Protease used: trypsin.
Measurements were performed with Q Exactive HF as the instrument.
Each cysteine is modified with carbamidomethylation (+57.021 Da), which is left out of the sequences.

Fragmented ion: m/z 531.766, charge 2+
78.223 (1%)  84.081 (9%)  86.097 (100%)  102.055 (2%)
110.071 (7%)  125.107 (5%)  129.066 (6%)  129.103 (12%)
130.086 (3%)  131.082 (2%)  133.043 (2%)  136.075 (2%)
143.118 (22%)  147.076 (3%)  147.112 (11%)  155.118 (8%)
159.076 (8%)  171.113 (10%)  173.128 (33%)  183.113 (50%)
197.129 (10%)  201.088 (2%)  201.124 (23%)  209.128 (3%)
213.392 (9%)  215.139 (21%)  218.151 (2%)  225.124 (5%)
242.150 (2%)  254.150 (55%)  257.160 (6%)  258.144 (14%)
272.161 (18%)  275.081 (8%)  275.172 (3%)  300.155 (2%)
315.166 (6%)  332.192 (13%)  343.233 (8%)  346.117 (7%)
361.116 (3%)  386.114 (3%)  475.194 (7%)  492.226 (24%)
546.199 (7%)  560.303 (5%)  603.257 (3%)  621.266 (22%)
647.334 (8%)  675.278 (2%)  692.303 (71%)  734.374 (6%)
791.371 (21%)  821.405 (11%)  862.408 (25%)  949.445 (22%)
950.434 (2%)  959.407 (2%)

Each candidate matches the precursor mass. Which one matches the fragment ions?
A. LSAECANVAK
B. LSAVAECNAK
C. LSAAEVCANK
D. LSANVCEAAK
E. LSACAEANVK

B, that is, LSAVAECNAK. The b and y ion matches total 7 for A, 11 for B, 8 for C, 7 for D and 7 for E.

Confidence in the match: 99%
Ions assigned: imm. K-NH3 at 84.081 | imm. L/I at 86.097 | imm. E at 102.055 | y1-H2O at 129.103 | y1-NH3 at 130.086 | int SA-CO at 131.082 | imm. C(cam) at 133.043 | int AV-CO at 143.118 | y1 at 147.112 | int SA at 159.076 | int AV at 171.113 | a2 at 173.128 | b2-H2O at 183.113 | int AE at 201.088 | b2 at 201.124 | y2 at 218.151 | int AVA at 242.150 | b3-H2O at 254.150 | int SAV at 258.144 | b3 at 272.161 | int CN at 275.081 | int VAE at 300.155 | y3-NH3 at 315.166 | y3 at 332.192 | int CNA at 346.117 | int AEC at 361.116 | y4-NH3 at 475.194 | y4 at 492.226 | y5-H2O at 603.257 | y5 at 621.266 | y6-NH3 at 675.278 | y6 at 692.303 | y7 at 791.371 | y8 at 862.408 | y9 at 949.445